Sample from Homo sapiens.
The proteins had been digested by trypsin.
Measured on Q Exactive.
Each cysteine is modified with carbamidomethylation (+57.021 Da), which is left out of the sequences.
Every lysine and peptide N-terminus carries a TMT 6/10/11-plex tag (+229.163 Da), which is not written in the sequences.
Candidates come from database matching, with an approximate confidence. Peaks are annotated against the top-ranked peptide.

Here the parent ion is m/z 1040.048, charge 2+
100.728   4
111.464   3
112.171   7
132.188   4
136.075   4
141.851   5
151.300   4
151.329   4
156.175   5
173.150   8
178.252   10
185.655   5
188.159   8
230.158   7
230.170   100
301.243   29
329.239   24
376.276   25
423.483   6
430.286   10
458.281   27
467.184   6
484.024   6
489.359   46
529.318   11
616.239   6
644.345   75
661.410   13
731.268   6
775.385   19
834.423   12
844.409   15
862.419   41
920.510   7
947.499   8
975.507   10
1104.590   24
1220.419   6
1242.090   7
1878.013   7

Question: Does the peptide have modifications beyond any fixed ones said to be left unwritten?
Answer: None to report.

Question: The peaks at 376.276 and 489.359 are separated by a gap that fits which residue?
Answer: They sit 113.083 apart, and that matches leucine or isoleucine (L/I) (residue mass 113.084).

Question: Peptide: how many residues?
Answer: Number of residues: 15.

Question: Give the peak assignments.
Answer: {"376.276": "y1", "489.359": "y2", "661.410": "y4", "920.510": "y6", "1104.590": "y8", "329.239": "b1", "458.281": "b2", "529.318": "b3", "644.345": "b4", "775.385": "b5", "862.419": "b6", "975.507": "b7", "844.409": "b6-H2O", "301.243": "a1", "430.286": "a2", "834.423": "a6", "616.239": "internal PSMQGD", "230.170": "intact tag"}

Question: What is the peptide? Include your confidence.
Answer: {"VEADMSLPSMQGDLK": 0.99}

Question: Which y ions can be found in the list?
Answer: y1, y2, y4, y6 and y8.